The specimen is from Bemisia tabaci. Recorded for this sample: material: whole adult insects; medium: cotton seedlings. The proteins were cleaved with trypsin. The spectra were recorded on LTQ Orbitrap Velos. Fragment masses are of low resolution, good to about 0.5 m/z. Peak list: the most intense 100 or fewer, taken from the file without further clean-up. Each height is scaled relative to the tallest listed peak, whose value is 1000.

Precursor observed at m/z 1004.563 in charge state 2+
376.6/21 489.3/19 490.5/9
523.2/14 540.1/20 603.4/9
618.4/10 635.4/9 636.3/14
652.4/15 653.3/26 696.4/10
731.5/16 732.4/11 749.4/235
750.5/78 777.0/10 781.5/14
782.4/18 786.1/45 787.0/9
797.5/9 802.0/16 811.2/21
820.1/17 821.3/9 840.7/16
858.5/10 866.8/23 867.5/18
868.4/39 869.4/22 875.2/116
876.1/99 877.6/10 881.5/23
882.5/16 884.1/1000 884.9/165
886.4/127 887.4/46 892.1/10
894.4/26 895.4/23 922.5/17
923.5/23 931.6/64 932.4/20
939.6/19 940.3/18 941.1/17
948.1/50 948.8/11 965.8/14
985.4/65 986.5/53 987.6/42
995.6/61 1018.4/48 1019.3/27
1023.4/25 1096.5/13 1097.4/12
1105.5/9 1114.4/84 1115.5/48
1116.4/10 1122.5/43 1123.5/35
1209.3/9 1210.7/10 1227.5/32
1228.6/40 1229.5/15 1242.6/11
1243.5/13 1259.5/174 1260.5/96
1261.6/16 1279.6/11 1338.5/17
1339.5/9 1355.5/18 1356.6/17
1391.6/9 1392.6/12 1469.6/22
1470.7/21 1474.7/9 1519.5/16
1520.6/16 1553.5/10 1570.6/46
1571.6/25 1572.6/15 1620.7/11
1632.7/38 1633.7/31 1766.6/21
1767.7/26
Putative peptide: IKPVTNQIEVHPYLTQK - 99%
Chemical formula: C92H150N24O26 | Bond coverage: 10 of 16
Annotation: b6 = 653.3 | y6 = 749.4 | y6 isotope = 750.5 | y7-H2O = 868.4 | y7-H2O isotope = 869.4 | y15-H2O++ or y15-NH3++ = 875.2 | y15++ = 884.1 | y7 = 886.4 | y7 isotope = 887.4 | b8 = 894.4 | y8 = 985.4 | b9 = 1023.4 | y9 = 1114.4 | y9 isotope = 1115.5 | b10 = 1122.5 | b10 isotope = 1123.5 | y10 = 1227.5 | b11 = 1259.5 | b11 isotope = 1260.5 | y12 = 1469.6 | y12 isotope = 1470.7 | y13 = 1570.6 | y13 isotope = 1571.6 | b14 = 1632.7 | b14 isotope = 1633.7 | y15 = 1766.6 | y15 isotope = 1767.7